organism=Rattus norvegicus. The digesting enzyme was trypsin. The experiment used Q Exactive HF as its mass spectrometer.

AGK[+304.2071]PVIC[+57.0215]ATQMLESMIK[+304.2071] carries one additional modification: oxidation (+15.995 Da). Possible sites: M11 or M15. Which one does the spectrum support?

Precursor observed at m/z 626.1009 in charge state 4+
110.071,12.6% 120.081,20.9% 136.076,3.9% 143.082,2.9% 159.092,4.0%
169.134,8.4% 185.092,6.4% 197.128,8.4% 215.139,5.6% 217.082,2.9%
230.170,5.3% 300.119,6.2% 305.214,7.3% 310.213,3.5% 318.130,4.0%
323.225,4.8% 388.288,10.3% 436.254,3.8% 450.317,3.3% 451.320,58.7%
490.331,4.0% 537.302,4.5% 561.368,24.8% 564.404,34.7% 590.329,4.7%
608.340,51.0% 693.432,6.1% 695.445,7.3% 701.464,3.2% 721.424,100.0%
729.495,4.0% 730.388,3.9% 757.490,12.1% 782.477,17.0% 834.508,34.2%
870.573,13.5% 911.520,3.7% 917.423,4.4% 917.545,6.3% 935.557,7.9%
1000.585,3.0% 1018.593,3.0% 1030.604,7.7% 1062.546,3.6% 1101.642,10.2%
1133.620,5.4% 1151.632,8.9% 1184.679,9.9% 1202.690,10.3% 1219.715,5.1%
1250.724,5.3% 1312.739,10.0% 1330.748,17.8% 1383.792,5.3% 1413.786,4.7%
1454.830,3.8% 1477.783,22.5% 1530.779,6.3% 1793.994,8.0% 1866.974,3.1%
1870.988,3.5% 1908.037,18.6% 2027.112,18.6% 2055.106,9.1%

What is seen for y3 at 695.445, y4 at 782.477 and b11 at 1477.783 fits M11 and does not fit M15. The site turns out to be M11: AGK[+304.2071]PVIC[+57.0215]ATQM[+15.9949]LESMIK[+304.2071].

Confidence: 99%
Fragment matches:
mz,ion
305.214,intact tag
310.213,int. PVI
451.320,y1
561.368,b3
564.404,y2
608.340,y16(4+)
695.445,y3
729.495,a5
730.388,b11-H2O(2+)
757.490,b5
782.477,y4
870.573,b6
911.520,y5
1030.604,b7
1101.642,b8
1184.679,b9-H2O
1202.690,b9
1312.739,b10-H2O
1330.748,b10
1413.786,b11-CH4SO
1477.783,b11